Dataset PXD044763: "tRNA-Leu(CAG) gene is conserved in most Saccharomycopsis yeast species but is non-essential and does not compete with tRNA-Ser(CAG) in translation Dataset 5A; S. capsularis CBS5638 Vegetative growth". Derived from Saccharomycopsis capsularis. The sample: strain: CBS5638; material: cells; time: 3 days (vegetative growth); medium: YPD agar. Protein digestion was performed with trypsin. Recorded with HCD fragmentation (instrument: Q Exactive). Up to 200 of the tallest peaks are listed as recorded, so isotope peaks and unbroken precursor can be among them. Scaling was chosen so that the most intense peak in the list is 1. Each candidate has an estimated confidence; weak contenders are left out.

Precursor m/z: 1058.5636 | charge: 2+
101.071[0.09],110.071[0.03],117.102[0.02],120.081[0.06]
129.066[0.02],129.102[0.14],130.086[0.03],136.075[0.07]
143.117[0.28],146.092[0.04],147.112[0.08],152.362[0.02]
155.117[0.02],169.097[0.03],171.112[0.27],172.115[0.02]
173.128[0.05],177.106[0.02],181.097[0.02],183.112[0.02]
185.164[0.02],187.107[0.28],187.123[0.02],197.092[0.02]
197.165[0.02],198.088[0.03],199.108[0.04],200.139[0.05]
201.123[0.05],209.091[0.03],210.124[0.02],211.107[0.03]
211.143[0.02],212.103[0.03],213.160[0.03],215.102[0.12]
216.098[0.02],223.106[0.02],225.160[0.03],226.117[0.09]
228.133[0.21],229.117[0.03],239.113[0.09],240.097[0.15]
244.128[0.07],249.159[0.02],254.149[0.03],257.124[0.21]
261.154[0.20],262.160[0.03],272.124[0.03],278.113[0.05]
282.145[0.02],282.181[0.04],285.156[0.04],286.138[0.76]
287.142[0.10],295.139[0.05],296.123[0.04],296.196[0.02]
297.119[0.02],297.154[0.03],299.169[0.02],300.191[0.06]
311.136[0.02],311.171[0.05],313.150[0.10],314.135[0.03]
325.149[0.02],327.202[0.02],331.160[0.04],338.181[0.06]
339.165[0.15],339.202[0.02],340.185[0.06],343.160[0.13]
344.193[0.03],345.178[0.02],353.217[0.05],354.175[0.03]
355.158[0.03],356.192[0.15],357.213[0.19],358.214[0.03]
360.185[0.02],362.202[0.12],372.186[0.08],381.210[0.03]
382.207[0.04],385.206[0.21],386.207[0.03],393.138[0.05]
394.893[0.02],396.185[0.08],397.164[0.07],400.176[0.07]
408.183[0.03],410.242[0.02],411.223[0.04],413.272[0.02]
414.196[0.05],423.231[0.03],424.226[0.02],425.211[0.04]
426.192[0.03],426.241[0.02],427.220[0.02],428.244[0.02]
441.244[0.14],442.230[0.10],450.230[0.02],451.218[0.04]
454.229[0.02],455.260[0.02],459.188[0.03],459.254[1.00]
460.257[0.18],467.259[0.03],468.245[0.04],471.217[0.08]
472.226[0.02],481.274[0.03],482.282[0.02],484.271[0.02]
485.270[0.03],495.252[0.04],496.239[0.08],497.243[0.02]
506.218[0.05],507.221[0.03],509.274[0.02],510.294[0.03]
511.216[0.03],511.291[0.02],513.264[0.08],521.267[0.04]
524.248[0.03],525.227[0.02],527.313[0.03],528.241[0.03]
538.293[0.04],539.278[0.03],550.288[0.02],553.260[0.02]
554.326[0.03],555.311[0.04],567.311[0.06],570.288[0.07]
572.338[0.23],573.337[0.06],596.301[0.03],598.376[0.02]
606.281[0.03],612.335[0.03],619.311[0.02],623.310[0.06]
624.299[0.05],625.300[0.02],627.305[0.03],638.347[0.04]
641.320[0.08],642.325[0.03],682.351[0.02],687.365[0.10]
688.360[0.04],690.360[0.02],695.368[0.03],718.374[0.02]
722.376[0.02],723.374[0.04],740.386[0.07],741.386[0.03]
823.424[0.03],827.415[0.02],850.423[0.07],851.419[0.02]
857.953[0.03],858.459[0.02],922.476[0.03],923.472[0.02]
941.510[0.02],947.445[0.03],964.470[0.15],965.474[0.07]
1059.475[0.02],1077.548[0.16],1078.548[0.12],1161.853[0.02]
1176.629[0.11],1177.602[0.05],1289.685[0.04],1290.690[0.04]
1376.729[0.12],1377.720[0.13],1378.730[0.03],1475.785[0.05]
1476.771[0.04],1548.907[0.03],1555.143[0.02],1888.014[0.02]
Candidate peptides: no confident match